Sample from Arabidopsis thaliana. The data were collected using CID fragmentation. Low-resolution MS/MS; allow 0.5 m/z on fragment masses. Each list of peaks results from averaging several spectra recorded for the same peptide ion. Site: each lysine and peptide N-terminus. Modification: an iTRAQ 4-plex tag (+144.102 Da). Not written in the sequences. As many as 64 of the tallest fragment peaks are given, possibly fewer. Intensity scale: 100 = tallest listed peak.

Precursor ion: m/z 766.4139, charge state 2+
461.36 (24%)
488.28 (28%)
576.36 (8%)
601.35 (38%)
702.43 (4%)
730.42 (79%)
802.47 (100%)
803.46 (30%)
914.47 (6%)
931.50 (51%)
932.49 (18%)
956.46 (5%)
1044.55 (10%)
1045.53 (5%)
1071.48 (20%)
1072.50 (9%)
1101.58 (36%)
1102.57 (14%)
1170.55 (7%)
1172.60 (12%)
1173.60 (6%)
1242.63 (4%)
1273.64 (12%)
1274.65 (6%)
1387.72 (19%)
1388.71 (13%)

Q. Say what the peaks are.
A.
- y3, 461.36
- b4, 488.28
- y4, 576.36
- b5, 601.35
- a6, 702.43
- b6, 730.42
- y6, 802.47
- y6 M+1, 803.46
- y7-NH3, 914.47
- y7, 931.50
- y7 M+1, 932.49
- b8, 956.46
- y8, 1044.55
- y8 M+1, 1045.53
- b9, 1071.48
- b9 M+1, 1072.50
- y9, 1101.58
- y9 M+1, 1102.57
- b10, 1170.55
- y10, 1172.60
- y10 M+1, 1173.60
- y11, 1273.64
- y11 M+1, 1274.65

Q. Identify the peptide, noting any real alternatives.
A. NTAGIEPEDVAK
Confidence: almost certain, 99%
Close rivals: none in contention